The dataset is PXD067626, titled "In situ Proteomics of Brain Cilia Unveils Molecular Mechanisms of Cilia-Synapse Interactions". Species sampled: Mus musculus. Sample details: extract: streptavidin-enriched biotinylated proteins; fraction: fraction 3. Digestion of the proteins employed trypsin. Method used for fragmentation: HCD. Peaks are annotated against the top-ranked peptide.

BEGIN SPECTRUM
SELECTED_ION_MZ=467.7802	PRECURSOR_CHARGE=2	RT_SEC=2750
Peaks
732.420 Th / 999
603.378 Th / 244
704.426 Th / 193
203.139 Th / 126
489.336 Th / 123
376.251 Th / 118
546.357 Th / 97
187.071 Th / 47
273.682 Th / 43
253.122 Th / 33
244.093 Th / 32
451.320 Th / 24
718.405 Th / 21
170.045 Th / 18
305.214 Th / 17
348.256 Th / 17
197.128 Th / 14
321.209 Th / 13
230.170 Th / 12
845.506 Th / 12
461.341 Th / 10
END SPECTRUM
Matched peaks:
m/z 732.420: b5
m/z 603.378: b4
m/z 704.426: a5
m/z 203.139: y2
m/z 489.336: b2
m/z 376.251: b1
m/z 546.357: b3
m/z 187.071: internal GE
m/z 244.093: internal GGE
m/z 305.214: cleaved tag
m/z 348.256: a1
m/z 845.506: b6
m/z 461.341: a2
Plausible peptides:
* (tmtpro)-ALGGELA	99%
Chemical formula: C35[13C]7H72N8[15N]2O13; Monoisotopic mass: 933.5456 Da; Error: +0.3 ppm; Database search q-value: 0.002; Specificity: one end was not made by the enzyme; Stretches of unproven order: none